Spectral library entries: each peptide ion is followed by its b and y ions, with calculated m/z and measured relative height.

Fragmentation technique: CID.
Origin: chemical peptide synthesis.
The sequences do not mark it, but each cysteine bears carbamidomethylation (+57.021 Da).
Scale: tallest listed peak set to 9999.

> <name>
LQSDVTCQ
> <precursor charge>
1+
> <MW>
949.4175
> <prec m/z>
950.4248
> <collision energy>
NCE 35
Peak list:
307.107 [1999] (y2)
408.155 [6498] (y3)
444.209 [900] (b4)
507.223 [2099] (y4)
543.277 [3300] (b5)
622.250 [1500] (y5)
644.325 [3999] (b6)
709.282 [8500] (y6)
804.356 [9999] (b7)
837.341 [600] (y7)

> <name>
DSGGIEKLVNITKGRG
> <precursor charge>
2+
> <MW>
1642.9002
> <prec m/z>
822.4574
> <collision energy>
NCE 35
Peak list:
289.162 [400] (y3)
317.109 [500] (b4)
400.711 [200] (b8(2+))
417.257 [500] (y4)
430.193 [400] (b5)
450.245 [100] (b9(2+))
479.296 [200] (y9(2+))
507.267 [100] (b10(2+))
518.305 [1500] (y5)
543.343 [600] (y10(2+))
559.236 [500] (b6)
563.809 [300] (b11(2+))
607.864 [1000] (y11(2+))
614.333 [300] (b12(2+))
631.389 [900] (y6)
664.406 [500] (y12(2+))
678.380 [200] (b13(2+))
687.331 [400] (b7)
692.917 [500] (y13(2+))
706.891 [400] (b14(2+))
721.428 [1400] (y14(2+))
745.432 [3701] (y7)
764.944 [9999] (y15(2+))
784.941 [3401] (b15(2+))
800.415 [3200] (b8)
844.500 [3701] (y8)
899.483 [1100] (b9)
957.584 [4199] (y9)
1013.526 [300] (b10)
1085.679 [2099] (y10)
1126.610 [500] (b11)
1214.722 [1700] (y11)
1227.658 [200] (b12)
1355.753 [200] (b13)

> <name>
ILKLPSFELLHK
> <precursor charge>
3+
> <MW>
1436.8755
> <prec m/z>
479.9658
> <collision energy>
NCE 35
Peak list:
199.132 [1300] (y3(2+))
227.175 [700] (b2)
255.674 [200] (y4(2+))
284.172 [100] (y2)
320.195 [100] (y5(2+))
355.270 [200] (b3)
393.729 [400] (y6(2+))
397.256 [400] (y3)
400.257 [100] (b7(2+))
464.779 [300] (b8(2+))
468.354 [600] (b4)
485.771 [300] (y8(2+))
510.340 [800] (y4)
521.321 [200] (b9(2+))
542.313 [1700] (y9(2+))
606.361 [9999] (y10(2+))
639.382 [700] (y5)
646.392 [700] (b11(2+))
652.439 [200] (b6)
662.903 [3601] (y11(2+))
786.451 [200] (y6)
799.508 [100] (b7)
928.550 [200] (b8)
970.536 [700] (y8)
1083.620 [200] (y9)

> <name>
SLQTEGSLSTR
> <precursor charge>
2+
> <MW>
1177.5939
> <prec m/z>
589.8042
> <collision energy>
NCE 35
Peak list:
175.119 [317] (y1)
201.123 [635] (b2)
276.167 [1111] (y2)
329.182 [1269] (b3)
363.199 [4284] (y3)
430.230 [1587] (b4)
476.283 [1904] (y4)
489.746 [9521] (y9(2+))
546.288 [317] (y10(2+))
559.272 [4284] (b5)
563.315 [1587] (y5)
616.294 [476] (b6)
620.336 [9999] (y6)
703.326 [635] (b7)
749.379 [2380] (y7)
816.410 [1428] (b8)
850.427 [6191] (y8)
903.442 [635] (b9)
978.485 [1587] (y9)

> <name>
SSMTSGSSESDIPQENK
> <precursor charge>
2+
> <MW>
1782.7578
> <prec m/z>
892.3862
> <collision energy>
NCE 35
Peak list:
390.198 [200] (y3)
615.310 [9999] (y5)
617.283 [200] (y11(2+))
638.245 [100] (b7)
689.310 [100] (y13(2+))
728.394 [900] (y6)
739.834 [400] (y14(2+))
805.354 [200] (y15(2+))
843.421 [300] (y7)
848.870 [300] (y16(2+))
854.320 [400] (b9)
930.453 [800] (y8)
941.352 [100] (b10)
1056.379 [700] (b11)
1059.495 [300] (y9)
1146.527 [500] (y10)
1169.463 [4899] (b12)
1233.559 [200] (y11)
1266.515 [100] (b13)
1290.581 [600] (y12)
1377.613 [400] (y13)
1394.574 [300] (b14)
1523.617 [300] (b15)
1637.660 [100] (b16)

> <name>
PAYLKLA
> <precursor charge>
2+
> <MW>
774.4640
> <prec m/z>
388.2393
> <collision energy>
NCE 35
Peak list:
169.097 [4199] (b2)
203.139 [2300] (y2)
287.173 [400] (b5(2+))
304.194 [200] (y5(2+))
331.234 [1200] (y3)
332.160 [2300] (b3)
343.715 [7997] (b6(2+))
444.318 [1800] (y4)
445.245 [2199] (b4)
573.340 [1899] (b5)
607.381 [9999] (y5)
678.419 [3300] (y6)
686.424 [400] (b6)

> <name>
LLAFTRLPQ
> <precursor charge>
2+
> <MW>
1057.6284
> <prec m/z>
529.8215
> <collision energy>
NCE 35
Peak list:
227.175 [4489] (b2)
244.129 [3877] (y2)
298.213 [2654] (b3)
351.719 [612] (b6(2+))
357.213 [1224] (y3)
381.219 [1224] (y6(2+))
408.261 [612] (b7(2+))
416.737 [1632] (y7(2+))
445.281 [1632] (b4)
456.787 [1020] (b8(2+))
473.279 [3061] (y8(2+))
513.314 [2654] (y4)
546.329 [408] (b5)
614.362 [4489] (y5)
702.430 [1632] (b6)
761.430 [5712] (y6)
815.514 [7548] (b7)
832.468 [9999] (y7)

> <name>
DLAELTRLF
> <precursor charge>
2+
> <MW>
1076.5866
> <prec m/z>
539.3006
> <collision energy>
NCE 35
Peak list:
166.086 [1800] (y1)
229.118 [1800] (b2)
279.170 [3100] (y2)
300.155 [1500] (b3)
400.219 [3999] (b7(2+))
425.245 [1300] (y7(2+))
429.198 [3000] (b4)
435.271 [3000] (y3)
456.761 [4399] (b8(2+))
643.330 [2099] (b6)
649.403 [4599] (y5)
778.446 [3200] (y6)
799.431 [6899] (b7)
849.483 [3701] (y7)
912.515 [9999] (b8)

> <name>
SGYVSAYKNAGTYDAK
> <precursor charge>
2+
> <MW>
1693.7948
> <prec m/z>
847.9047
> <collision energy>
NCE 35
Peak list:
308.124 [3100] (b3)
333.177 [1300] (y3)
407.193 [1100] (b4)
420.198 [800] (y8(2+))
484.246 [100] (y9(2+))
494.225 [500] (b5)
496.240 [1400] (y4)
521.254 [200] (b10(2+))
565.262 [1800] (b6)
597.288 [1000] (y5)
600.288 [400] (b12(2+))
601.296 [800] (y11(2+))
644.812 [7099] (y12(2+))
654.309 [3999] (y6)
694.346 [6401] (y13(2+))
725.346 [4099] (y7)
728.325 [2199] (b7)
739.333 [600] (b14(2+))
774.852 [600] (b15(2+))
775.878 [3701] (y14(2+))
804.389 [2199] (y15(2+))
839.389 [9999] (y8)
856.420 [400] (b8)
967.484 [9701] (y9)
970.463 [1999] (b9)
1041.500 [2600] (b10)
1098.521 [700] (b11)
1130.548 [9901] (y10)
1199.569 [1100] (b12)
1201.585 [5600] (y11)
1288.617 [9901] (y12)
1362.632 [800] (b13)
1387.685 [1000] (y13)
1477.659 [8100] (b14)
1548.697 [1700] (b15)
1550.749 [500] (y14)

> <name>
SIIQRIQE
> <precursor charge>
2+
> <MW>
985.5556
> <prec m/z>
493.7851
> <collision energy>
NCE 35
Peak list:
148.060 [600] (y1)
201.123 [2700] (b2)
276.119 [1899] (y2)
314.207 [1200] (b3)
356.229 [100] (b6(2+))
389.203 [1100] (y3)
393.727 [9999] (y6(2+))
420.259 [4299] (b7(2+))
442.266 [700] (b4)
450.269 [300] (y7(2+))
545.304 [1700] (y4)
598.367 [1200] (b5)
673.363 [3501] (y5)
711.451 [4299] (b6)
786.447 [5400] (y6)
839.510 [3300] (b7)

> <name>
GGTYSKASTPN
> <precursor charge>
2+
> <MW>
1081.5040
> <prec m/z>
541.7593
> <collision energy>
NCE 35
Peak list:
216.098 [975] (b3)
230.114 [5854] (y2)
331.161 [3779] (y3)
333.166 [732] (b7(2+))
352.682 [244] (y7(2+))
379.161 [732] (b4)
418.193 [610] (y4)
427.206 [244] (b9(2+))
434.214 [610] (y8(2+))
466.193 [1586] (b5)
475.733 [5976] (b10(2+))
484.738 [2317] (y9(2+))
489.230 [1097] (y5)
513.249 [5488] (y10(2+))
594.288 [244] (b6)
617.325 [975] (y6)
665.325 [854] (b7)
704.357 [6708] (y7)
752.357 [4877] (b8)
853.405 [9999] (b9)
867.421 [610] (y8)
950.458 [488] (b10)